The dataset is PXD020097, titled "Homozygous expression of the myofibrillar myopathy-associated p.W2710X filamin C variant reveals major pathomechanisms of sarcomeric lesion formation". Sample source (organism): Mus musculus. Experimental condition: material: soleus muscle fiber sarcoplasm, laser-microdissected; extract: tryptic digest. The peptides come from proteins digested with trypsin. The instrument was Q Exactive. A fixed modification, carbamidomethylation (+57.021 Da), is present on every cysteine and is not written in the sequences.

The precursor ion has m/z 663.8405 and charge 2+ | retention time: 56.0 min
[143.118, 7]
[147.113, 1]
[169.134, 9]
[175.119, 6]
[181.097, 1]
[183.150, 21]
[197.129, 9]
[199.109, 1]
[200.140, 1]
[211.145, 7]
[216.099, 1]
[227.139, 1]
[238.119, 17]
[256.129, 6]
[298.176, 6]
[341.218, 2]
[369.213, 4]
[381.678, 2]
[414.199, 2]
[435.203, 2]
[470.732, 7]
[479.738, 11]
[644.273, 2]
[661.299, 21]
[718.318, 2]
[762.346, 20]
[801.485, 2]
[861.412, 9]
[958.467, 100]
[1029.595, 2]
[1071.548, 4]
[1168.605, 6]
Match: GTPLPVTPEMER
Certainty: secure
Alternatives: -
Chemical formula: C57H95N15O19S
Theoretical neutral mass: 1325.6649 Da
Error: +1.1 ppm
Cleavages seen: 8 of 11
Source protein: Nebulin (Neb, A0A571BF58)
Measured neutral mass: 1325.666 Da
Order taken from the database: G1-T2, P8-E9, M10-E11
Interpreted peaks: int. PV-CO 169.134, y_1 175.119, int. TP-H2O 181.097, int. PL-CO 183.150, int. PV 197.129, int. TP 199.109, int. PL 211.145, b_3-H2O 238.119, b_3 256.129, int. PVT 298.176, a_4 341.218, b_4 369.213, y_6++ 381.678, y_3 435.203, y_8-H2O++ 470.732, y_8++ 479.738, y_5-NH3 644.273, y_5 661.299, y_6 762.346, y_7 861.412, y_8 958.467, y_9 1071.548, y_10 1168.605